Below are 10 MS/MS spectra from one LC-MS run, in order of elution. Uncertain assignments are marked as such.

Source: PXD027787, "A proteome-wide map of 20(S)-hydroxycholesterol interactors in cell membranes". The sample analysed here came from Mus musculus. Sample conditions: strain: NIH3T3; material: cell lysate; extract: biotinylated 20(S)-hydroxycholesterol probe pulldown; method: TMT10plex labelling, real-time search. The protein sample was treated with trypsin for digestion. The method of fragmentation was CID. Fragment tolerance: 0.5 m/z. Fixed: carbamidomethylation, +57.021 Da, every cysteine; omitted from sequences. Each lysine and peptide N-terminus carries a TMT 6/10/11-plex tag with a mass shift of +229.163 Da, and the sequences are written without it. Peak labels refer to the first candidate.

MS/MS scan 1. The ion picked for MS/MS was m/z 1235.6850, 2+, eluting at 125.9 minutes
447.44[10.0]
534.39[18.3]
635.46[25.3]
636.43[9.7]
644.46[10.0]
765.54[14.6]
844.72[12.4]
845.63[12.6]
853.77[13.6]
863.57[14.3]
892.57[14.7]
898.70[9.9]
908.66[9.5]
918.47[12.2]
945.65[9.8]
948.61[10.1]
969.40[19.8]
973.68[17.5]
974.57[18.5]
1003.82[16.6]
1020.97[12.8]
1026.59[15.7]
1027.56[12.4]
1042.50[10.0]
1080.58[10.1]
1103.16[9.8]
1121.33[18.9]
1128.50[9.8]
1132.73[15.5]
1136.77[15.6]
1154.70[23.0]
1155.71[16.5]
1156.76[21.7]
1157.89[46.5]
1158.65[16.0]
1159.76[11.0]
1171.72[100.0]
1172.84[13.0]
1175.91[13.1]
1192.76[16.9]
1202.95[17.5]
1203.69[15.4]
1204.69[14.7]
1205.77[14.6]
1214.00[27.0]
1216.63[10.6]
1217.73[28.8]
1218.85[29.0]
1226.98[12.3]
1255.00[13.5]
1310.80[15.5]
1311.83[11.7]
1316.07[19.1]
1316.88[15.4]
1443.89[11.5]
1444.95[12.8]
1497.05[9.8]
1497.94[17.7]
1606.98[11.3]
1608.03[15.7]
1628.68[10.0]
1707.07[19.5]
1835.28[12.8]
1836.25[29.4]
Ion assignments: 447.44 = y2, 534.39 = y3, 635.46 = y4, 636.43 = y4 13C, 644.46 = b2, 844.72 = b4 or b11-H2O++, 863.57 = y6, 945.65 = a5, 973.68 = b5, 1026.59 = y7, 1027.56 = y7 13C, 1154.70 = y8, 1155.71 = y8 13C, 1216.63 = b7, 1310.80 = y10, 1311.83 = y10 13C, 1443.89 = b9, 1444.95 = b9 13C, 1606.98 = b10
Putative peptide: GKAEEWGVQYVETSAK as its M+1 isotope (99%)
Calculated monoisotopic mass: 2468.3520 Da

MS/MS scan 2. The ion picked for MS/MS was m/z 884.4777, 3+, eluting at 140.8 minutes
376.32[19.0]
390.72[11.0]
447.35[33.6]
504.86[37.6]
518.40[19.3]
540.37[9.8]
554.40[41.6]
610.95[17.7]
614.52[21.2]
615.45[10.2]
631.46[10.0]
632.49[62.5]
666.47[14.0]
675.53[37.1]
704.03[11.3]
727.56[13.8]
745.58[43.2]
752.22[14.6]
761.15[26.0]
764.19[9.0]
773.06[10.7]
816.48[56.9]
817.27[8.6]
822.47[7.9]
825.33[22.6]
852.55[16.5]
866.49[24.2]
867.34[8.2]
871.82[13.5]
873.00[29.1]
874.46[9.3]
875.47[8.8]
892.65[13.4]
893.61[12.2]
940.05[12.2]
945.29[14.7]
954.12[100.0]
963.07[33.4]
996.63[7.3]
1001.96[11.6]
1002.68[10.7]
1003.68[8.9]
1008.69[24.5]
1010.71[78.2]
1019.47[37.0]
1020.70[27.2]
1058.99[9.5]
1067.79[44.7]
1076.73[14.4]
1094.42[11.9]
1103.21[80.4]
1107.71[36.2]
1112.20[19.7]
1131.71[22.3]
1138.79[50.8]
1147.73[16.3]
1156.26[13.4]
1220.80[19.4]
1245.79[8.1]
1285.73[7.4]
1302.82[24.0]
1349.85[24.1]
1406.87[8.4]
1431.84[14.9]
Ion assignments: nothing assigned
Putative peptide: unassigned

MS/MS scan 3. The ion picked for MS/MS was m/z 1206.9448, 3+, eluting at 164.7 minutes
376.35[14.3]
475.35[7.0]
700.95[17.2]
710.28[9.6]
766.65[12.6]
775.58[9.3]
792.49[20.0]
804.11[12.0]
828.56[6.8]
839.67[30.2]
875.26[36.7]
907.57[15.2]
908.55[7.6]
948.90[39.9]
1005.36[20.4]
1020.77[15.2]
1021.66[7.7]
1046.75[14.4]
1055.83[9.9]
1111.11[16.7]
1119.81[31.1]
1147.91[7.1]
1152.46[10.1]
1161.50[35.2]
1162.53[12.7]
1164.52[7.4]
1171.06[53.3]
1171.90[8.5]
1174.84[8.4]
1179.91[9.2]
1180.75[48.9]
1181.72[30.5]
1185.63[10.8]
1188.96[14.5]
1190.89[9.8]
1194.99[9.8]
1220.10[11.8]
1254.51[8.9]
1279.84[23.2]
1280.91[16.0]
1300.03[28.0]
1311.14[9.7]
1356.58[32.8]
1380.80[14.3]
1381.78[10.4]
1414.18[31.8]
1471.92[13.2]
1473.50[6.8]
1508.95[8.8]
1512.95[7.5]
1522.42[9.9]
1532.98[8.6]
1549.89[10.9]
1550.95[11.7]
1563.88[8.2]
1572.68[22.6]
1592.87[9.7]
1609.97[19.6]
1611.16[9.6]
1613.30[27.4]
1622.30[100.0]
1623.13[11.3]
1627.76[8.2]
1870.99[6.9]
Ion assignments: 376.35 = y1, 475.35 = y2, 775.58 = y5-NH3, 792.49 = y5, 828.56 = b5, 875.26 = b14++, 907.57 = y6, 908.55 = y6 13C, 948.90 = b15++, 1020.77 = y7, 1021.66 = y7 13C, 1171.06 = b19++, 1180.75 = y8, 1181.72 = y8 13C, 1185.63 = y20++, 1220.10 = b20++, 1279.84 = y9, 1280.91 = y9 13C, 1356.58 = b22++, 1380.80 = y10, 1381.78 = y10 13C, 1414.18 = b23++, 1471.92 = b24++, 1508.95 = y11, 1522.42 = b25++, 1550.95 = b11, 1563.88 = b26-H2O++, 1572.68 = b26++, 1592.87 = y12-NH3, 1609.97 = y12, 1611.16 = y12 13C, 1613.30 = b27-H2O++, 1622.30 = b27++
Putative peptide: GQFHEYQ(+0.98)ESTIGAAFLTQTVCLDDTTVK (70%) or GQ(+0.98)FHEYQESTIGAAFLTQTVCLDDTTVK (20%)
The site of the modification is ambiguous.

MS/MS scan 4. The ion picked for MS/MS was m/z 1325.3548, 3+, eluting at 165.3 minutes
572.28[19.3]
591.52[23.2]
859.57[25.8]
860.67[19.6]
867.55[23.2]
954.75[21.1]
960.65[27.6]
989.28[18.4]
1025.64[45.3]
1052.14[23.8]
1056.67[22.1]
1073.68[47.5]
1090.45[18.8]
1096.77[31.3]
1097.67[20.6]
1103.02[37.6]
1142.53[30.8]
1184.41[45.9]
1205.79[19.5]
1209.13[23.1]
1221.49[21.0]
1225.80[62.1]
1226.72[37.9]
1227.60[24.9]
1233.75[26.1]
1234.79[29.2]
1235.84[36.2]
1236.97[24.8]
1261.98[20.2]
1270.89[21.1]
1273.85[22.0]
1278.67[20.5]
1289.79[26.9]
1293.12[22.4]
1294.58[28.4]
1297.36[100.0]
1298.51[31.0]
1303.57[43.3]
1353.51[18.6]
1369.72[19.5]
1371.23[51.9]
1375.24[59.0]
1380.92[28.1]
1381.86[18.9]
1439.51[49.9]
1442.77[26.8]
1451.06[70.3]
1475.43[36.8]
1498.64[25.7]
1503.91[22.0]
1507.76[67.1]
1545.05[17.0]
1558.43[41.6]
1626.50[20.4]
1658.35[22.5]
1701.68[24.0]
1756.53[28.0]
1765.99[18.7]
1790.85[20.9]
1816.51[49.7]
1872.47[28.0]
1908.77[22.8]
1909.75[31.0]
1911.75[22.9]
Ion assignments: 572.28 = b3, 591.52 = y3, 859.57 = b6, 867.55 = y5, 954.75 = y6, 960.65 = b7, 1025.64 = y7, 1056.67 = b8-NH3, 1073.68 = b8, 1096.77 = y8, 1097.67 = y8 13C, 1103.02 = y16++, 1225.80 = y9, 1226.72 = y9 13C, 1233.75 = b9, 1371.23 = y20++, 1375.24 = b20++, 1380.92 = b10, 1381.86 = b10 13C, 1451.06 = y21++, 1475.43 = b22++, 1503.91 = y11, 1507.76 = y22++, 1558.43 = y23++, 1658.35 = y25++, 1756.53 = b27++, 1765.99 = y27++, 1816.51 = y28++
Putative peptide: ITQSSLTICFPEYTGAN(+0.98)KYDEAASYIQSK (65%)

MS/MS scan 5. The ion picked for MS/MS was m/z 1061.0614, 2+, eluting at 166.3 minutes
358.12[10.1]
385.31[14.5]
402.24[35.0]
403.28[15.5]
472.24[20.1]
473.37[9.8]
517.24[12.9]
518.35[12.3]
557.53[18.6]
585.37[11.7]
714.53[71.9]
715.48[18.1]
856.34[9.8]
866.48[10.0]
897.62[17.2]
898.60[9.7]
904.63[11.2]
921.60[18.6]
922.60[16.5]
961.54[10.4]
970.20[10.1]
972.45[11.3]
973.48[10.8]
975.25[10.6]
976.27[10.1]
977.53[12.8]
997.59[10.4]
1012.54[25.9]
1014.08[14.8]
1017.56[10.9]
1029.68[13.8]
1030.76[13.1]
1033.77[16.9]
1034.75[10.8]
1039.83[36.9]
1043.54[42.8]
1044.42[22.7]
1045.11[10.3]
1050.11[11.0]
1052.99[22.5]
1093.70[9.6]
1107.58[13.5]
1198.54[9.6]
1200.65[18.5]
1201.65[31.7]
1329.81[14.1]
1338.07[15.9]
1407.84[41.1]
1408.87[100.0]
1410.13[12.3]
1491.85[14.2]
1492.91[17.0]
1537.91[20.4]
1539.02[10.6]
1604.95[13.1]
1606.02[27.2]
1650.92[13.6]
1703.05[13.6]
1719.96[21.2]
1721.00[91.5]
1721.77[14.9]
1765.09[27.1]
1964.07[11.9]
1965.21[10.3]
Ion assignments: 358.12 = b1, 385.31 = y3-NH3, 402.24 = y3, 472.24 = b2, 517.24 = y4, 557.53 = a3, 585.37 = b3, 714.53 = b4, 715.48 = b4 13C, 921.60 = y7, 1200.65 = b8, 1407.84 = y11, 1491.85 = b10, 1604.95 = b11, 1703.05 = b12-NH3, 1719.96 = b12
Putative peptide: QNLEPLFEQYIN(+0.98)NLR (95%)
Calculated monoisotopic mass: 2120.1105 Da

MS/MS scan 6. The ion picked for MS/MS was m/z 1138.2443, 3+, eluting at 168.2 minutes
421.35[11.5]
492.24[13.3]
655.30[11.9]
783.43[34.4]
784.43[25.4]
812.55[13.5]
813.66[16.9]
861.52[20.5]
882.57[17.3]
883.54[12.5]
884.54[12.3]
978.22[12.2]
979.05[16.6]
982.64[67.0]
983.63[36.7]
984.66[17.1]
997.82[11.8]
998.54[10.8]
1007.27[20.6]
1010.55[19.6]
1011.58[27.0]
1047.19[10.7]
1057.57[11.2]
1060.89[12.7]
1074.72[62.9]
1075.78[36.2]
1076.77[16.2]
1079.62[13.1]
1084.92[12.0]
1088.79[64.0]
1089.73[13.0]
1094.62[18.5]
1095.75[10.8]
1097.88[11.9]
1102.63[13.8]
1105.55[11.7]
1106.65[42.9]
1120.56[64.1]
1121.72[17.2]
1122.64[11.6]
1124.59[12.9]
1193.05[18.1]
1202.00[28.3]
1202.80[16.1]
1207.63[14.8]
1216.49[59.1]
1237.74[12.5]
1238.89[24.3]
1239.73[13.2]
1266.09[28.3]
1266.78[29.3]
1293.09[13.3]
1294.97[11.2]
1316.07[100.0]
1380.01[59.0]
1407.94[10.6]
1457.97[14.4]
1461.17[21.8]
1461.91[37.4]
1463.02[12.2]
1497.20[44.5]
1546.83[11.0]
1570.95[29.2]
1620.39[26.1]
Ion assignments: 421.35 = y3, 492.24 = y4, 655.30 = y5, 783.43 = y6, 861.52 = b14++, 882.57 = y7, 883.54 = y7 13C, 1007.27 = b17++, 1010.55 = y8, 1079.62 = b18-H2O++, 1088.79 = b18++, 1120.56 = y9-H2O, 1121.72 = y9-H2O 13C, 1202.00 = b20++, 1237.74 = y10, 1266.09 = b21++, 1316.07 = b22++, 1380.01 = b23++, 1407.94 = b11, 1457.97 = y12, 1461.17 = b24++, 1497.20 = b25++
Putative peptide: THTQ(+0.98)DAVPLTLGQEFSGYVQQVQYAM(+15.99)VR (70%) or THTQDAVPLTLGQ(+0.98)EFSGYVQQVQYAM(+15.99)VR (15%)
The site of the modification is ambiguous.

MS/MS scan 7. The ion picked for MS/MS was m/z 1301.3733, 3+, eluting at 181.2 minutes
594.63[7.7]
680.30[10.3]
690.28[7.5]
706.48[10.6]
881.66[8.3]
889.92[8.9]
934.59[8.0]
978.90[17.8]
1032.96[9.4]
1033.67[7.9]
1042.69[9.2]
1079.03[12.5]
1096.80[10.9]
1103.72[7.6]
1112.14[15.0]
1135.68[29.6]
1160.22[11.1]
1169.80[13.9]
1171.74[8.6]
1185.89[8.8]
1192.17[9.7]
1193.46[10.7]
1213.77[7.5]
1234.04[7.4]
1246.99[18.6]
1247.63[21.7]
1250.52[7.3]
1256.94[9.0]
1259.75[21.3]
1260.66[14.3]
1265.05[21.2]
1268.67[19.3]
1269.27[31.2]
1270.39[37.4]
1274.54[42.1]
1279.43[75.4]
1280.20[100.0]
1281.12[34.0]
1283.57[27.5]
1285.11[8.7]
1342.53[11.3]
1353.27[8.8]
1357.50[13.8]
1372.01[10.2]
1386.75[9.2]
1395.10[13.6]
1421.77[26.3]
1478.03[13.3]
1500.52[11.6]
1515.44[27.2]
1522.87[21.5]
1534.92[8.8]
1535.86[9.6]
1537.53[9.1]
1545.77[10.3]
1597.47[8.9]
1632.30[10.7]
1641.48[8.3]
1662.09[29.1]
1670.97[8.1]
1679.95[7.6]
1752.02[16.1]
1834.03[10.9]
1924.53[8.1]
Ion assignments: 594.63 = y3, 889.92 = y12++, 1032.96 = y15++, 1096.80 = b8, 1112.14 = y17++, 1193.46 = y9, 1421.77 = y11, 1597.47 = b27++, 1679.95 = b14
Putative peptide: PVTTPEEIAQVATISANGDKDIGNIISDAM(+15.99)K (75%)

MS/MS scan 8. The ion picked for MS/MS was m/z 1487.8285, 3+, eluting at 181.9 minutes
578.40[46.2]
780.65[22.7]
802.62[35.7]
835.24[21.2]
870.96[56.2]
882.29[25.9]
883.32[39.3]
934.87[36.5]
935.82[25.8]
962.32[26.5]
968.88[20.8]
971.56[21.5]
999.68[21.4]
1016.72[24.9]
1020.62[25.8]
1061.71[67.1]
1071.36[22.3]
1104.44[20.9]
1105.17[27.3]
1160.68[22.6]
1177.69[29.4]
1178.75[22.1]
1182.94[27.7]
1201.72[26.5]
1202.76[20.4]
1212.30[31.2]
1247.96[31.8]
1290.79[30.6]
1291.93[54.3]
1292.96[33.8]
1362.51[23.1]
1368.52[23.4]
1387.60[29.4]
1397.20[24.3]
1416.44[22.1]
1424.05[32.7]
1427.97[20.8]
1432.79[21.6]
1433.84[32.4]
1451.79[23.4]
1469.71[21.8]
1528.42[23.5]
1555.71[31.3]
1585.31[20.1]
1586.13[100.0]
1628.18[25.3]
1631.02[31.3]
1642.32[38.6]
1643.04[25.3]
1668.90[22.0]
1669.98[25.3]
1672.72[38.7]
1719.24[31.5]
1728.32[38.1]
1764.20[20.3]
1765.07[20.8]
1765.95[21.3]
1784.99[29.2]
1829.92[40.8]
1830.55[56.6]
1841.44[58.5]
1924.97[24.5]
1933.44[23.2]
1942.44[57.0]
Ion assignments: 578.40 = y3, 780.65 = y5, 802.62 = b3, 835.24 = b11++, 870.96 = b12++, 882.29 = y12++, 934.87 = b13++, 968.88 = y24+++, 1104.44 = y17++, 1160.68 = y18++ or y9-NH3, 1177.69 = y9, 1178.75 = y9 13C, 1290.79 = y10, 1555.71 = b10, 1585.31 = b24++, 1668.90 = b11, 1669.98 = b26++
Putative peptide: QSKPVTTPEEIAQVATISANGDKDIGNIISDAMK as its M+3 isotope (85%)
Calculated monoisotopic mass: 4457.4499 Da

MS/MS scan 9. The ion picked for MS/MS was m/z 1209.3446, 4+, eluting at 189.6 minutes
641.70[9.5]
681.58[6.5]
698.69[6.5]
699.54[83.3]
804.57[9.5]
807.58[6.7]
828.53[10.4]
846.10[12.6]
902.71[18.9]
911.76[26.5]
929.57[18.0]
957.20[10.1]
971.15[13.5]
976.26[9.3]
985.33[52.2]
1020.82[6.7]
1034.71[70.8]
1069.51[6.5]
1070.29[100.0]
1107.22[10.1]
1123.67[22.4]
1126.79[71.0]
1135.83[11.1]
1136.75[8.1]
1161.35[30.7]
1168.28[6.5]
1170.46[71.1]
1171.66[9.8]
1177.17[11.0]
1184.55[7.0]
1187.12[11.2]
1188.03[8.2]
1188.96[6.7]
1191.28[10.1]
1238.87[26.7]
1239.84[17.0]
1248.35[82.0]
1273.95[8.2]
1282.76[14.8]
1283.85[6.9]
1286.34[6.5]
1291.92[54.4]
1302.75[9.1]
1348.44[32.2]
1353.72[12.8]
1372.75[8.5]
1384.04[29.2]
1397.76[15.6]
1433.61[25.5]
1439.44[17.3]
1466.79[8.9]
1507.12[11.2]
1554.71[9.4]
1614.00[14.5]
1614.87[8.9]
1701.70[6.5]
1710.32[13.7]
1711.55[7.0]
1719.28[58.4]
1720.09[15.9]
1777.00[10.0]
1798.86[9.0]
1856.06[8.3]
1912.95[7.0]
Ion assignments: 681.58 = y5, 699.54 = b8++, 804.57 = b10++, 807.58 = y13++, 828.53 = y6, 911.76 = b12++, 929.57 = y7, 957.20 = y16++, 985.33 = b13++, 1034.71 = b14++, 1070.29 = b15++, 1107.22 = y19++, 1123.67 = y9, 1126.79 = b16++ or y20-H2O++, 1135.83 = y20++, 1170.46 = b17++, 1248.35 = y22++, 1273.95 = b19-H2O++, 1282.76 = b7 or b19++, 1291.92 = y23++, 1348.44 = y24++, 1353.72 = y11, 1384.04 = y25++, 1397.76 = b8, 1433.61 = y26++, 1439.44 = y36+++, 1466.79 = y12, 1507.12 = y27++, 1554.71 = b25++ or y28-H2O++, 1614.00 = y29++ or y13, 1719.28 = y31++, 1798.86 = b29++, 1856.06 = y15 or b30++, 1912.95 = y16
Putative peptide: SSDCMKDDPITLFVALSPQGTAQGELFLDDGHTFNYQTR as its M+1 isotope (60%) or SSDCMKDDPITLFVALSPQ(+0.98)GTAQGELFLDDGHTFNYQTR (15%) or SSDCMKDDPITLFVALSPQGTAQ(+0.98)GELFLDDGHTFNYQTR (10%)

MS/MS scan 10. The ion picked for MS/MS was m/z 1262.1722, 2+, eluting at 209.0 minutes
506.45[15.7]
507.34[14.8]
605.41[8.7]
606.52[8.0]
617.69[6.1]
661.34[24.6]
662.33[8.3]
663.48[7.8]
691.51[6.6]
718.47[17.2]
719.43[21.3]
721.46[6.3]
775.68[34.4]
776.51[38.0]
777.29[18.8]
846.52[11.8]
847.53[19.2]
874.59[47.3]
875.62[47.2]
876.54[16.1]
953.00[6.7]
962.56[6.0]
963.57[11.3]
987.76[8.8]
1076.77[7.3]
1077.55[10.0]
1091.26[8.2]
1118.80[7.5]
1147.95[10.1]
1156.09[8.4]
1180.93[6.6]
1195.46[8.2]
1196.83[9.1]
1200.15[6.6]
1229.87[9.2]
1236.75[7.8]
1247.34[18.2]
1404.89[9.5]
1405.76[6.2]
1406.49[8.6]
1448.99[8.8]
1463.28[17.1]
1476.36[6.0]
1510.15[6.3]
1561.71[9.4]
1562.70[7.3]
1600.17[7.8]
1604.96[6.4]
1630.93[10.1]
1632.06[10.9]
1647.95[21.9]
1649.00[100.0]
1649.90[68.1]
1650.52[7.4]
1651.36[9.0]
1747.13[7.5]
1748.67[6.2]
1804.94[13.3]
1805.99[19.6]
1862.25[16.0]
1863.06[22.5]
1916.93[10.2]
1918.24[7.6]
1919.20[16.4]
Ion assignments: 506.45 = b2, 605.41 = b3, 661.34 = y6, 662.33 = y6 13C, 718.47 = b4, 775.68 = b5, 776.51 = y7, 846.52 = a6, 874.59 = b6, 962.56 = y8, 1118.80 = b8, 1630.93 = y14-NH3, 1632.06 = y14-NH3 13C, 1647.95 = y14, 1747.13 = y15, 1916.93 = y17
Putative peptide: FEVLGVPFSLQLWDTAGQER as its M+2 isotope (70%) or FEVLGVPFSLQ(+0.98)LWDTAGQER as its M+1 isotope (15%)
The 1 Da shift has two readings: isotope or deamidation.